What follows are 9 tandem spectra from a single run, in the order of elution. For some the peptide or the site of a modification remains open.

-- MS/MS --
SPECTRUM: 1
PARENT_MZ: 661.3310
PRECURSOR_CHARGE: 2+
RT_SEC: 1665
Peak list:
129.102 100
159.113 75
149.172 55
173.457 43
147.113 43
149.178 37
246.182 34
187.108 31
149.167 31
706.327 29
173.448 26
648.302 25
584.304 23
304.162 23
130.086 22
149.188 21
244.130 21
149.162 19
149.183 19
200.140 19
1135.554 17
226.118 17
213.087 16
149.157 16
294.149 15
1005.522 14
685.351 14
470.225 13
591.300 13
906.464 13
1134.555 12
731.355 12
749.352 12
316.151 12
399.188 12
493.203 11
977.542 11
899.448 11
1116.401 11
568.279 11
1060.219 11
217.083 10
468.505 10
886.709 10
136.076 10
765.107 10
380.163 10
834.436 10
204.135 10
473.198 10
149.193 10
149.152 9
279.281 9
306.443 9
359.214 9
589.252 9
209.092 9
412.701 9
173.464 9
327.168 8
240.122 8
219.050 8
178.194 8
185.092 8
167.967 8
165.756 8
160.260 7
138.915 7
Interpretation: SVETAKN(+0.98)TEDVK, probability 0.99
Modified residues: deamidation on N7 | Monoisotopic mass: 1320.6409 Da | Matched intensity: 35% | Bonds covered: 6 of 11 | From protein: MORN repeat protein (HMPREF0397_0542, D5RBF7) | Taxon: Fusobacterium nucleatum | Order not shown by the fragments: S1-V2, T4-K6, T8-D10
Fragment matches:
ion	m/z
y1-18	129.102
a2	159.113
y1	147.113
y2	246.182
b2	187.108
y6	706.327
y1-17	130.086
y10	1135.554
b5-18	470.225
y5	591.300
b7	731.355
b3	316.151
b4-18	399.188
y10(2+)	568.279

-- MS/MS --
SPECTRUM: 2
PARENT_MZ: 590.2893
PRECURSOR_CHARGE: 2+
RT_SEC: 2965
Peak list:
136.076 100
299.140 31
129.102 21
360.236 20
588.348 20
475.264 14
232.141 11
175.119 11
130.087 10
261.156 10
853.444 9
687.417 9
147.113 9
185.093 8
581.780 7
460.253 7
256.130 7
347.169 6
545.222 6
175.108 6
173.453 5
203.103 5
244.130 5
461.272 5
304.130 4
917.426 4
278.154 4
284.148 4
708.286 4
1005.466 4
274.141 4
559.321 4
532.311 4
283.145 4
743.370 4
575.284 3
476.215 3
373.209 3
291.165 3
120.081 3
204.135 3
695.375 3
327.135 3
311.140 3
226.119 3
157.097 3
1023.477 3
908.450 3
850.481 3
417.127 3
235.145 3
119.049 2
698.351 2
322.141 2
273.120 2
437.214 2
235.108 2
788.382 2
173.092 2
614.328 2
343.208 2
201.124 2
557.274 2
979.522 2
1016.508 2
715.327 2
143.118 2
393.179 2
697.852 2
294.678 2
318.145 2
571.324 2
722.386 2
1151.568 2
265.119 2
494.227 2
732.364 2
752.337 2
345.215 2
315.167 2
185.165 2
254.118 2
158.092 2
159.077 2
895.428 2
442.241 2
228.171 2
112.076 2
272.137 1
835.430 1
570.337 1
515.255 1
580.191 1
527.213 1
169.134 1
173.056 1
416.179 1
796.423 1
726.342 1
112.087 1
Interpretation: YYGTYATVNK, probability 0.99
Modified residues: none | Monoisotopic mass: 1178.5608 Da | Matched intensity: 45% | Bonds covered: 8 of 9 | From protein: Tetratricopeptide repeat protein (HMPREF0397_1026, D5RCU1) | Taxon: Fusobacterium nucleatum | Order not shown by the fragments: T7-V8
Fragment matches:
ion	m/z
immonium Y	136.076
a2	299.140
y1-18	129.102
y1-17	130.087
y2	261.156
y8	853.444
y1	147.113
prec-17(2+)	581.780
y2-17	244.130
y4	461.272
internal YGT-18	304.130
y5	532.311
y6	695.375
b2	327.135
internal YGT	322.141
y9	1016.508
internal GTYA	393.179
internal TVN	315.167
y8-18	835.430
y7	796.423

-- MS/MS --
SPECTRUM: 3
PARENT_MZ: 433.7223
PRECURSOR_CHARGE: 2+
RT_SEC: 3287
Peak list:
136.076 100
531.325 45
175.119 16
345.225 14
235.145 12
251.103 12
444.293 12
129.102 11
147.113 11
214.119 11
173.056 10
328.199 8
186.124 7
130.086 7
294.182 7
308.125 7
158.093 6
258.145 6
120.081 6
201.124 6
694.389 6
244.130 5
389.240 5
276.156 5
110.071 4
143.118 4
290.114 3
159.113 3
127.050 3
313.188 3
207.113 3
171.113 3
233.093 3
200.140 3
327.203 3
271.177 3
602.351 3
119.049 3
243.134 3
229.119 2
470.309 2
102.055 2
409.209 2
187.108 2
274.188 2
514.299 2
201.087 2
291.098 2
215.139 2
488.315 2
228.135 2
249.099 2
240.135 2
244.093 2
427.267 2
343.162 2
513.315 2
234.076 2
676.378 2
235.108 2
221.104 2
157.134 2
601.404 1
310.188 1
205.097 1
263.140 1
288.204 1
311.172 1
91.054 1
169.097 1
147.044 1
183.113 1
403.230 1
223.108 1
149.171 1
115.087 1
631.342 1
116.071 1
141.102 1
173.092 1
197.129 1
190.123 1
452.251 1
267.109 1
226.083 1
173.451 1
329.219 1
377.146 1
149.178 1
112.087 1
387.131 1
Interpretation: YALDEVR at M+1, probability 0.25; or IDDIDFK at M+1, probability 0.05
Fragment matches (first sequence):
ion	m/z
immonium Y	136.076
y1	175.119
y1-17	158.093
a2	207.113
immonium E	102.055
y2	274.188
b2	235.108
y3	403.230
y5	631.342
immonium R-17	112.087

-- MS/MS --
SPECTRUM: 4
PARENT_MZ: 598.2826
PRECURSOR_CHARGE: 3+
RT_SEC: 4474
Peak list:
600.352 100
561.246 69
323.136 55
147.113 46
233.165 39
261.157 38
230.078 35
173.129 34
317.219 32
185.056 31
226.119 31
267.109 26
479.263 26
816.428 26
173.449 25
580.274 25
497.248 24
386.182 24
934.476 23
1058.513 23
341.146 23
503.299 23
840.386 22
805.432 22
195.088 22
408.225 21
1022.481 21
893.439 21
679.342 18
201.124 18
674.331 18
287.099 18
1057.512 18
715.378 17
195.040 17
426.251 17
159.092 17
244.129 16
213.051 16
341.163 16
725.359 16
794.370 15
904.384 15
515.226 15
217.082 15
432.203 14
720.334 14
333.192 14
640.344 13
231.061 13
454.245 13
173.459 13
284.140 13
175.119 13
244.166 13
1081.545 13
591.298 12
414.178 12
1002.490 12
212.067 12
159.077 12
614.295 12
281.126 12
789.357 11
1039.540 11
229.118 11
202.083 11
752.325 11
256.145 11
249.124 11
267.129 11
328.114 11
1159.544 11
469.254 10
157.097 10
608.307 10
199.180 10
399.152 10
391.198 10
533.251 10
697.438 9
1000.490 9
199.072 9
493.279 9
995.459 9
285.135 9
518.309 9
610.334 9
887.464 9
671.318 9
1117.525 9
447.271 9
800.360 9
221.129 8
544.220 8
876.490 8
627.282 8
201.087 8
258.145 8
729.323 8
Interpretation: M(+15.99)RQELDDATDPWGIK at M+2, probability 0.90
Modified residues: oxidation on M1 | Monoisotopic mass: 1789.8305 Da | Matched intensity: 31% | Bonds covered: 11 of 14 | From protein: SPFH/Band 7/PHB domain protein (HMPREF0397_1662, D5REM7) | Taxon: Fusobacterium nucleatum | Order not shown by the fragments: M1-Q3, G13-I14
Fragment matches:
ion	m/z
y5	600.352
b4	561.246
y1	147.113
y3	317.219
y7	816.428
b4-64	497.248
y4	503.299
b7-64	840.386
b5	674.331
y6	715.378
immonium W	159.092
internal PWG	341.163
b6-64	725.359
b7	904.384
b3	432.203
internal PWGI	454.245
y9	1002.490
b4(2+)	281.126
b6	789.357
a4	533.251
b5-64	610.334
y8	887.464
y12-18(2+)	671.318
y10	1117.525
b4-17	544.220

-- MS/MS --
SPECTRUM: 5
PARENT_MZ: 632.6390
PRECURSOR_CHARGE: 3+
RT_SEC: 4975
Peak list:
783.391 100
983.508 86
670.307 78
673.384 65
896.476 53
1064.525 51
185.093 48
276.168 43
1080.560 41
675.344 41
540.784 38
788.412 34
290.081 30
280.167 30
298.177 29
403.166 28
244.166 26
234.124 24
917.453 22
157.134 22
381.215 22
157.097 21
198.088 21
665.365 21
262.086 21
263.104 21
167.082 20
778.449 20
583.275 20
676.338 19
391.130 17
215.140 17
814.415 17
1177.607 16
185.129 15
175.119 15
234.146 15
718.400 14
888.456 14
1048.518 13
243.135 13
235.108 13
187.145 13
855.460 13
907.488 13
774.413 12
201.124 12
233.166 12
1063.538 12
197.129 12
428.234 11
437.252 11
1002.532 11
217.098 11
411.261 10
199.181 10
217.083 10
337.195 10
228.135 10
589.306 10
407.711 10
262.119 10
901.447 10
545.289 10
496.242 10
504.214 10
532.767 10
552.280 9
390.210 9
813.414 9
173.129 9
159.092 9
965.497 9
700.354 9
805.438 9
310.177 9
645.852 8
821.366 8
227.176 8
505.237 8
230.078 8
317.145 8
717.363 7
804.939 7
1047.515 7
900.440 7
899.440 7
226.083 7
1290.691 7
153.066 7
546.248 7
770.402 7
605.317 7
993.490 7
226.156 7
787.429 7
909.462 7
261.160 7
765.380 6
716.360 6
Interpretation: GSATC(+57.02)ELIFEN(+0.98)C(+57.02)RIPK, probability 0.98
Modified residues: carbamidomethylation on C5, deamidation on N11 and carbamidomethylation on C12 | Monoisotopic mass: 1894.8917 Da | Matched intensity: 17% | Bonds covered: 8 of 15 | From protein: Acyl-CoA dehydrogenase, C-terminal domain protein (bcd2, D5RDU9) | Taxon: Fusobacterium nucleatum | Order not shown by the fragments: G1-T4, C5-E6, C12-I14, P15-K16
Fragment matches:
ion	m/z
y5	673.384
y8	1064.525
y6	788.412
y2	244.166
y7	917.453
b3-18	198.088
y9	1177.607
y5(2+)	337.195
y9(2+)	589.306
y8(2+)	532.767
y10(2+)	645.852
b4	317.145
y7-18+i	900.440
y7-18	899.440
y10	1290.691
y2-18	226.156

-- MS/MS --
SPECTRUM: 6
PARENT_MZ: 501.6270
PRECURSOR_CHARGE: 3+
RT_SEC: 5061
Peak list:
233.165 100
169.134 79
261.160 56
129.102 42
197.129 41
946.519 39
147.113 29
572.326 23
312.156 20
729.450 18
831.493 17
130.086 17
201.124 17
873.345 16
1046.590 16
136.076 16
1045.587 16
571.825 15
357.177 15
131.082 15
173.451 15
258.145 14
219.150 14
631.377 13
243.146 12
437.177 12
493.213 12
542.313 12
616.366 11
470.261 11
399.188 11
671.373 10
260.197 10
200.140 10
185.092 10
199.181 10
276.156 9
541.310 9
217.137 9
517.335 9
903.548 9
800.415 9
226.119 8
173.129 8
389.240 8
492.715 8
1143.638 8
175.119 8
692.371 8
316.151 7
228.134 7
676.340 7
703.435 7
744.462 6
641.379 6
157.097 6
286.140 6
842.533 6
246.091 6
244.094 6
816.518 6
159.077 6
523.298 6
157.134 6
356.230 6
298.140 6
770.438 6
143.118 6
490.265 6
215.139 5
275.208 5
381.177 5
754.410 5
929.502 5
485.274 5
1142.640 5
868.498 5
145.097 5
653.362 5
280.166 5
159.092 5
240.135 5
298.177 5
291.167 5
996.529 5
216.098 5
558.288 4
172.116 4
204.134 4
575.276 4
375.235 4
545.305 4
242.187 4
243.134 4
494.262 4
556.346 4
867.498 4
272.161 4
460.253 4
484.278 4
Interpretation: LFVPVDSINKIEK at M+1, probability 0.99
Modified residues: none | Monoisotopic mass: 1500.8552 Da | Matched intensity: 45% | Bonds covered: 11 of 12 | From protein: Transcription-repair-coupling factor (mfd, D5RE56) | Taxon: Fusobacterium nucleatum | Order not shown by the fragments: L1-F2
Fragment matches:
ion	m/z
a2	233.165
b2	261.160
y1-18	129.102
y8	946.519
y1	147.113
y10(2+)+i	572.326
internal PVD	312.156
y7	831.493
y1-17	130.086
y9+i	1046.590
y9	1045.587
y10(2+)	571.825
y2-18	258.145
y5	631.377
internal PVDS	399.188
b6	671.373
y2	276.156
y4	517.335
y3	389.240
y10+i	1143.638
internal DSI	316.151
y6	744.462
y9(2+)	523.298
internal INK	356.230
internal DSI-18	298.140
y8-17	929.502
internal NKIE	485.274
y10	1142.640
b6-18	653.362
b5	556.346

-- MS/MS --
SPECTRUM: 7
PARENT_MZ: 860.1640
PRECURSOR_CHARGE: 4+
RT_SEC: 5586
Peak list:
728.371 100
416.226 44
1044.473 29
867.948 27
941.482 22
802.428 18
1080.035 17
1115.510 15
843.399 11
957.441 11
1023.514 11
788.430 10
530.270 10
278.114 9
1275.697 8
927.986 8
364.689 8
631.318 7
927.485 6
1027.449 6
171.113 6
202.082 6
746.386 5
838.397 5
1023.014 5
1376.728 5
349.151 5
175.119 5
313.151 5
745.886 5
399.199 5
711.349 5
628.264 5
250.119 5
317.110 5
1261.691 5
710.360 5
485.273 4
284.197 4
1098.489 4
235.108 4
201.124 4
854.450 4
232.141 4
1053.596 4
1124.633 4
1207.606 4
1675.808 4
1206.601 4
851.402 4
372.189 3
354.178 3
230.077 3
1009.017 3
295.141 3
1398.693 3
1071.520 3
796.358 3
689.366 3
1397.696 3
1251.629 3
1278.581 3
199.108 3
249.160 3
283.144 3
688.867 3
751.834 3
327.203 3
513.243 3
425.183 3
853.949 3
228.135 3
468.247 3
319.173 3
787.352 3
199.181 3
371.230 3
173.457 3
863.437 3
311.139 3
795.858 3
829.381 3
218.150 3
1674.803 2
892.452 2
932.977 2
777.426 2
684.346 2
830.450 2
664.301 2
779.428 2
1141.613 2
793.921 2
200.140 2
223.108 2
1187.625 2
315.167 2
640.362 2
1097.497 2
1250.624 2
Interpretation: IGISNPTKLEAHN(+0.98)GGLMFYNYASNDPTNPSGR at M+1, probability 0.90
Modified residues: deamidation on N13 | Monoisotopic mass: 3435.6154 Da | Matched intensity: 79% | Bonds covered: 25 of 31 | From protein: Autotransporter beta-domain protein (HMPREF0397_1283, D5RDJ8) | Taxon: Fusobacterium nucleatum | Order not shown by the fragments: I1-G2, P6-E10
Fragment matches:
ion	m/z
y7	728.371
y4	416.226
y10	1044.473
b17(2+)	867.948
b18(2+)	941.482
b16(2+)	802.428
b20(2+)	1080.035
y11	1115.510
y8	843.399
y9	957.441
b19(2+)+i	1023.514
y5	530.270
internal YN	278.114
y7(2+)	364.689
y6	631.318
y10-17	1027.449
b2	171.113
internal SN	202.082
b15(2+)+i	746.386
b19(2+)	1023.014
b13	1376.728
internal NYA	349.151
y1	175.119
internal NPT	313.151
b15(2+)	745.886
y4-17	399.199
y7-17	711.349
internal YN-28	250.119
internal SND	317.110
b12	1261.691
y7-18	710.360
b5	485.273
b3	284.197
y11-17	1098.489
internal YA	235.108
internal IS	201.124
y2	232.141
b10	1053.596
b11	1124.633
internal GISN	372.189
internal ND	230.077
internal NPT-18	295.141
b20-17(2+)	1071.520
b13(2+)+i	689.366
y12	1278.581
internal PT	199.108
internal FY-28	283.144
b13(2+)	688.867
internal PTK	327.203
y5-17	513.243
internal FYN	425.183
internal GGL	228.135
b5-17	468.247
y3	319.173
b4	371.230
internal FY	311.139
b18-17(2+)	932.977
b16-17(2+)	793.921
internal ISN	315.167
y11-18	1097.497

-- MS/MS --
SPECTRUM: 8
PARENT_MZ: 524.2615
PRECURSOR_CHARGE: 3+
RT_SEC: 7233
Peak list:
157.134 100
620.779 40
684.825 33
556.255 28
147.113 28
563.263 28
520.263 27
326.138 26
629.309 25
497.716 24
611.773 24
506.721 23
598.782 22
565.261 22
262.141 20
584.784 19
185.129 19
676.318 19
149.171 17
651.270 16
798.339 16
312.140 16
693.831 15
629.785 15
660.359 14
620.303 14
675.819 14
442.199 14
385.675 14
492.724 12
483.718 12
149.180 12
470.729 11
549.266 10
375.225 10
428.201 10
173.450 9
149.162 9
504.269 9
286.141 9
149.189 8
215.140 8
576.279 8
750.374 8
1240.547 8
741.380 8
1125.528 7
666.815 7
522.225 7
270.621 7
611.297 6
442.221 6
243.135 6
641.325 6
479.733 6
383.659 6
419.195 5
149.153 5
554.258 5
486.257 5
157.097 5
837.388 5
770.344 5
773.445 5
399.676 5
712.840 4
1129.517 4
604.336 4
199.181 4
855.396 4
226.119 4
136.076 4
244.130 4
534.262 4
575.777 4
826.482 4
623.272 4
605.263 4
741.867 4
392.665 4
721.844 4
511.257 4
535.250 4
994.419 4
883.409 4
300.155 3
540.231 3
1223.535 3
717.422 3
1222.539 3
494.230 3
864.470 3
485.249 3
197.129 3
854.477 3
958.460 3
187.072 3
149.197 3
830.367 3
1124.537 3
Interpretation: ALEGLEFLGVELDK with a calcium ion in place of two protons (+37.947 Da) (unlocalised), probability 0.90
From protein: Acetate kinase (ackA, Q8RED7) | Taxon: Fusobacterium nucleatum
Fragment matches:
ion	m/z
a2	157.134
y12-18(2+)	684.825
y1	147.113
y11(2+)	629.309
y2	262.141
b2	185.129
b6	651.270
b7	798.339
y12(2+)	693.831
y6	660.359
y11-18(2+)	620.303
y3	375.225
y4	504.269
internal GVE	286.141
y13(2+)	750.374
y4-18	486.257
a7	770.344
y7	773.445
y2-18	244.130
a6	623.272
y9-18(2+)	535.250
internal LEG	300.155

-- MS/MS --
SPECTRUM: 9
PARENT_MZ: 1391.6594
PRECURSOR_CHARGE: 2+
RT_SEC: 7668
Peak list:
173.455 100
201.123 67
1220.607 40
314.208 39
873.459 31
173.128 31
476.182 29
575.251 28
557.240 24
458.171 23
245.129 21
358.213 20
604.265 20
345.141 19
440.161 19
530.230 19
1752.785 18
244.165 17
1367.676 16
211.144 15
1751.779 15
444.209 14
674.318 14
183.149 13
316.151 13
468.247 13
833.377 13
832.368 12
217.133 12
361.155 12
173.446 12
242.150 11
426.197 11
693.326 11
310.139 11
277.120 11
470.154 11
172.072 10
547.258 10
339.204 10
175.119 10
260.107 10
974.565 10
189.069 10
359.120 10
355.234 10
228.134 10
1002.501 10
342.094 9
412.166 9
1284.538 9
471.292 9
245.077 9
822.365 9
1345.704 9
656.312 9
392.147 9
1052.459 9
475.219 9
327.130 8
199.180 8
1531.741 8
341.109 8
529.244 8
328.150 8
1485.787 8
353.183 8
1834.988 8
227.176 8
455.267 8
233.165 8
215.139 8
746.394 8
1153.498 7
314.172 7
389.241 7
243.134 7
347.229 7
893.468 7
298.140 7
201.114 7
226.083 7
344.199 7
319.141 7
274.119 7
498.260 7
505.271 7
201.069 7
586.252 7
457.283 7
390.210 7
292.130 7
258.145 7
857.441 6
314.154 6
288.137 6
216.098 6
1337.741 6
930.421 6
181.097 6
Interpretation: MGATDVVPFLPIQEMTTEECNEISK, probability 0.99
Modified residues: none | Monoisotopic mass: 2781.2911 Da | Matched intensity: 19% | Bonds covered: 13 of 24 | From protein: glutamate formimidoyltransferase (ftcD, D5RBK0) | Taxon: Fusobacterium nucleatum | Order not shown by the fragments: M1-G2, P8-L10, P11-E14, T17-E18, C20-E22, I23-K25
Fragment matches:
ion	m/z
b5	476.182
b6	575.251
b6-18	557.240
b5-18	458.171
y15+i	1752.785
y15	1751.779
b7	674.318
b4	361.155
y6	693.326
a6	547.258
b3	260.107
b2	189.069
y11	1284.538
y7	822.365
b7-18	656.312
y9	1052.459
y10	1153.498
y3	347.229

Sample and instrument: The material is from Fusobacterium nucleatum subsp. nucleatum ATCC 23726. The study maps transcript 5' and 3' ends in Fusobacterium nucleatum and characterises FoxJ, a sigma E-dependent small RNA. Proteomics compared cells overexpressing FoxJ from a plasmid with empty-plasmid controls, by analysis of an excised SDS gel band and by label-free total proteome analysis. Conditions of this sample: strain: ATCC 23726; material: cells; genome: NZ_CP028109.1. The protease here was trypsin. The spectra come from Orbitrap Fusion, and fragmentation was by HCD.